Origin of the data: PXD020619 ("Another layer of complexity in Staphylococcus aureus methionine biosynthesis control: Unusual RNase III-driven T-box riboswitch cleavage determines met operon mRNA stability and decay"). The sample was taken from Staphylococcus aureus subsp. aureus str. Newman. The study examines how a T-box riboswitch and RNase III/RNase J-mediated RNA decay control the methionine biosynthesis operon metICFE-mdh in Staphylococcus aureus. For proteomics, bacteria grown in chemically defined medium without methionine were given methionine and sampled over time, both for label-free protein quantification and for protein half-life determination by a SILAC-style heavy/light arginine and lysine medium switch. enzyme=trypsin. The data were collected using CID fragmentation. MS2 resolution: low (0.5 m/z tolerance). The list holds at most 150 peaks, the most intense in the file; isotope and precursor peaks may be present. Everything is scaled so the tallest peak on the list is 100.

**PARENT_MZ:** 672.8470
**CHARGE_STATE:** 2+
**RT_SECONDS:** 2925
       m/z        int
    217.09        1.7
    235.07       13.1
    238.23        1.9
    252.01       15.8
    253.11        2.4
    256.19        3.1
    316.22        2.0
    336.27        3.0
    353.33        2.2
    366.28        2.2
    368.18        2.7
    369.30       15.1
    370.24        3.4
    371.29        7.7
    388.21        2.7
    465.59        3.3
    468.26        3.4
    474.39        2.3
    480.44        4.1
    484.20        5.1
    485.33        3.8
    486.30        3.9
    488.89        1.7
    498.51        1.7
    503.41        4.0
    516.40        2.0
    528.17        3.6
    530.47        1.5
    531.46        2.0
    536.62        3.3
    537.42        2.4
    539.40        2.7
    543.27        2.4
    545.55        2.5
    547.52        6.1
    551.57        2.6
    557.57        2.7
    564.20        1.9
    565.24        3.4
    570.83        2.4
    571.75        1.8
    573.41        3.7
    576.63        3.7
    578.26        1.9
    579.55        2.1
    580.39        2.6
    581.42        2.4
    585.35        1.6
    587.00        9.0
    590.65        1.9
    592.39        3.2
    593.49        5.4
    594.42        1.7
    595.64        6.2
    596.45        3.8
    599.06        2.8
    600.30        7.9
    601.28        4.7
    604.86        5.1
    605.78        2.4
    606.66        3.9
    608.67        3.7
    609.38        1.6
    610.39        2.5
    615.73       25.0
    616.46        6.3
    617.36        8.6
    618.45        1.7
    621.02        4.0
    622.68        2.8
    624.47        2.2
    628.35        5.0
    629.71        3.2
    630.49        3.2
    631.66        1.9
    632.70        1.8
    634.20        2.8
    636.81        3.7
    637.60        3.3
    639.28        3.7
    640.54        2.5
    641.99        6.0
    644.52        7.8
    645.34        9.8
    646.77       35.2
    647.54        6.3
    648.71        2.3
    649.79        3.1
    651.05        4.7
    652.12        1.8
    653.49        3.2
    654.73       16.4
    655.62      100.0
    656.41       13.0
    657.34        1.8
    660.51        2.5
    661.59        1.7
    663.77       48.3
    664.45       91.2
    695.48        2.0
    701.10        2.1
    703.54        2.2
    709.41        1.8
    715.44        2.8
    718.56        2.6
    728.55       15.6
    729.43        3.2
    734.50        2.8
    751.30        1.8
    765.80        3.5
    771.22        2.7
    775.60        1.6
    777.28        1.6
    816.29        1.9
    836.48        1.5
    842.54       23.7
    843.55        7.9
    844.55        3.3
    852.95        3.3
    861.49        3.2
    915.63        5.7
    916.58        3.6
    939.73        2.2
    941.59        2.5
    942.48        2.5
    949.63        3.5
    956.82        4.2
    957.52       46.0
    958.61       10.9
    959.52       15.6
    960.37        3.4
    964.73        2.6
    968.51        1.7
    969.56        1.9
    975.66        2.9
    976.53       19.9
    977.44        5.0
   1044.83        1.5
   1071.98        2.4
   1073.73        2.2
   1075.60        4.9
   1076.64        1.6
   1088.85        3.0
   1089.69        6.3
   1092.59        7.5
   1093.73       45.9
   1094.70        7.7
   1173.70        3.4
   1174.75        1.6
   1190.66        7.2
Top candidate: NHK[Label:13C(6)15N(2)]DNPFDLTK[Label:13C(6)15N(2)]
Conf.: 0.99
PTMs: a heavy SILAC label on K3 and a heavy SILAC label on K11
Mass error: -0.8 ppm
Intensity explained: 38%
Precursor neutral mass: 1343.679 Da
Matched peaks: b2-17 (235.07); b2 (252.01); y2 (256.19); y3 (369.30); b3-17 (371.29); b3 (388.21); b4-17 (486.30); b10-18^2 (587.00); b5-17 (600.30); y10^2 (615.73); b5 (617.36); b5 isotope (618.45); precursor-18^2 (663.77); y6 (728.55); y6 isotope (729.43); y7 (842.54); b7 (861.49); y8 (957.52); y8 isotope (958.61); b8-17 (959.52); b8-17 isotope (960.37); b8 (976.53); b8 isotope (977.44); y9-18 (1075.60); b9 (1089.69); y9 (1093.73); y9 isotope (1094.70); b10 (1190.66)